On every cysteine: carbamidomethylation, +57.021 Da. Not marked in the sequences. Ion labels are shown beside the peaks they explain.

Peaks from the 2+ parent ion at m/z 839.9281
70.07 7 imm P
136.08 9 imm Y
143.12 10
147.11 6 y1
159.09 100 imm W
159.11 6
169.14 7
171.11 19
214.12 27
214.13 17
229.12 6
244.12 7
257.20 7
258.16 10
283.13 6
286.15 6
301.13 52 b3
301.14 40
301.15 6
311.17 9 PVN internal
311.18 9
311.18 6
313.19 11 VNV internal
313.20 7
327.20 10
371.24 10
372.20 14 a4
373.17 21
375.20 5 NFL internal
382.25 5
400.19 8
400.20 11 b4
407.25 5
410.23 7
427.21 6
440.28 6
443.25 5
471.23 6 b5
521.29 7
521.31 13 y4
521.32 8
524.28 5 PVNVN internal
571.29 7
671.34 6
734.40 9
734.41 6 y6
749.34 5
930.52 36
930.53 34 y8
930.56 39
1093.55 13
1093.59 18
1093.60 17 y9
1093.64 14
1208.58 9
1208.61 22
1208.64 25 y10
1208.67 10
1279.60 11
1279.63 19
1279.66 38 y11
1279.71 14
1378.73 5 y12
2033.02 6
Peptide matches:
1. GGWVADYPVNVNFLK [0.99]
Modifications: none
Chemical formula: C80H115N19O21
Mass error: -5.9 ppm
Share of listed intensity explained: 41%
Backbone bonds with an ion: 8 of 14
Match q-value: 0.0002
Neutral mass: 1677.842 Da

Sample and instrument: Taxon: Streptomyces globisporus. Recorded for this sample: material: mycelium; setting: rhizosphere isolate of wild medicinal plants; medium: ISP-4 broth; time: 3 days growth; extract: intracellular proteins, tryptic digest. Protease for the digest: trypsin. Note that the instrument was TripleTOF 5600.